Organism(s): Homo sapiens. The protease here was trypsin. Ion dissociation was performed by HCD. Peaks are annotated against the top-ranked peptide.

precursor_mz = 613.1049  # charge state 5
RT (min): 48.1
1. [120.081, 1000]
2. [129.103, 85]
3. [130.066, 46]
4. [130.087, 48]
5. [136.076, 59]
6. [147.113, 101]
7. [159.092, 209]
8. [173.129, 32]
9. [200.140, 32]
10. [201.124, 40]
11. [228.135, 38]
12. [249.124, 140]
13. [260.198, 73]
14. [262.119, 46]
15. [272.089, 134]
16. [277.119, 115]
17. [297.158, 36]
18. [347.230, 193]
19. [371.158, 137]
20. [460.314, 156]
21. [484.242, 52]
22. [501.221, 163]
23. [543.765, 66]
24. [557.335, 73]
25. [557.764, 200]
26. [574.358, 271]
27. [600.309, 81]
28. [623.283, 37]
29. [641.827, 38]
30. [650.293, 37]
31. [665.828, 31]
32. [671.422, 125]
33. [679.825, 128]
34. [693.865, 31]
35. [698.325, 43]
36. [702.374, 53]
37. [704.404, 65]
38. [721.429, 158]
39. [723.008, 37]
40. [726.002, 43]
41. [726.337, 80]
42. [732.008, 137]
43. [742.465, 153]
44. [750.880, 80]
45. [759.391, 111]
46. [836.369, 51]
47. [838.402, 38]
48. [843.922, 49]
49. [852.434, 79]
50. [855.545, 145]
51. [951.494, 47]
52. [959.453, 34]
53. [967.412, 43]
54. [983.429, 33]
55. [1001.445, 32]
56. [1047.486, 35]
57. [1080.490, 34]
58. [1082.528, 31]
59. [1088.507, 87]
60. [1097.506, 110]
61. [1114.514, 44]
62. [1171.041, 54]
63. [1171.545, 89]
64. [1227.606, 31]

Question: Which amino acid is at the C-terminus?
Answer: K = lysine.

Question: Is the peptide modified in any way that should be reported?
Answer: Negative.

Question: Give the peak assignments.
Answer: {"120.08": "imm(F)", "129.10": "y1-H2O", "130.09": "y1-NH3", "136.08": "imm(Y)", "147.11": "y1", "159.09": "imm(W)", "173.13": "int LS-CO", "200.14": "int NL-CO", "201.12": "int LS", "228.14": "int NL", "249.12": "a2", "260.20": "y2", "262.12": "int FN", "277.12": "b2", "347.23": "y3", "460.31": "y4", "501.22": "b8 2+", "557.34": "y5-NH3", "557.76": "b9 2+", "574.36": "y5", "679.83": "b11 2+", "693.87": "y11-NH3 2+", "698.33": "b16 3+", "702.37": "y11 2+", "704.40": "y6-NH3", "721.43": "y6", "732.01": "b17 3+", "750.88": "y12-NH3 2+", "759.39": "y12 2+", "843.92": "y13-NH3 2+", "852.43": "y13 2+", "983.43": "b8-H2O", "1001.45": "b8", "1088.51": "b17-H2O 2+", "1097.51": "b17 2+", "1114.51": "b9", "1171.04": "b18 2+", "1171.55": "b18 2+ isotope", "1227.61": "b10"}

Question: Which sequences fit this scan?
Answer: FESEKHQDILMWNYRDTFFNLSLK (confidence 0.99)

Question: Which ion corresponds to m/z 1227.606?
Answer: Peak m/z 1227.606 -> b10: the first 10 residues (FESEKHQDIL), charge 1+.

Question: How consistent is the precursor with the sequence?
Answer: m/z (calc) = 613.1034; error = +2.5 ppm.

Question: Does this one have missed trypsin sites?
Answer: 2 (after K5 and R15).